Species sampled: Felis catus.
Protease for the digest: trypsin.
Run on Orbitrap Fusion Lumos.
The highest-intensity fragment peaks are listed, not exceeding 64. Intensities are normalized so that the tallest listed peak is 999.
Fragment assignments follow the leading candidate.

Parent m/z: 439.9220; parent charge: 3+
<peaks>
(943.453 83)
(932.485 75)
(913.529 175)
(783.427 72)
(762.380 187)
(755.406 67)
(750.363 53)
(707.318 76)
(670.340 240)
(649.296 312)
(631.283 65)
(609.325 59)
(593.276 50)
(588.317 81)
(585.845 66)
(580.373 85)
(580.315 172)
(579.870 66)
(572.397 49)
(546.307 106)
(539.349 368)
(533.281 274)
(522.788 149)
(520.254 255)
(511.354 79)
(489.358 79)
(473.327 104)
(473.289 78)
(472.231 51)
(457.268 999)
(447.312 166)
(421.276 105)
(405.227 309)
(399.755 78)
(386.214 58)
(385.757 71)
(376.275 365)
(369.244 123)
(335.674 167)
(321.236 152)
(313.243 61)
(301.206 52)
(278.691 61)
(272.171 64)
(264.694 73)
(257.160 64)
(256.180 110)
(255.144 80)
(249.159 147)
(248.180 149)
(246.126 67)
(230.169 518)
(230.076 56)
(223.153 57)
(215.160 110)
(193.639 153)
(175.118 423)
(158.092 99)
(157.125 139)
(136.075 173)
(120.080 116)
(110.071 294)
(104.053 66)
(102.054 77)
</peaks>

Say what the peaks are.
y1 +R = 175.118 | y3 +MV = 405.227 | y4 +D = 520.254 | y5 +E = 649.296 | y6 +L = 762.380 | y8 +AV = 932.485 | b1(2+) +(tmt)-R = 193.639 | b3(2+) +AV = 278.691 | b5(2+) +LE = 399.755 | b6 +D = 913.529 | b6(2+) = 457.268 | b7(2+) +M = 522.788 | y1-NH3 = 158.092 | y2-H2O = 256.180 | y2-NH3 = 257.160 | y5-H2O = 631.283 | b3-NH3 = 539.349 | imm(E) = 102.054 | imm(M) = 104.053 | whole tag = 230.169

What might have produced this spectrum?
- (tmt)-RAVLEDMVR [99%]

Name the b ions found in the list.
b1, b3, b5, b6 and b7.

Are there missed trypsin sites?
The number of missed sites is 1: after R1.

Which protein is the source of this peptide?
Long-chain-fatty-acid--CoA ligase (ACSL1, A0ABI7X0R7), residues 658 to 666.

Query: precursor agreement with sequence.
+0.3 ppm, based on a calculated m/z of 439.9219.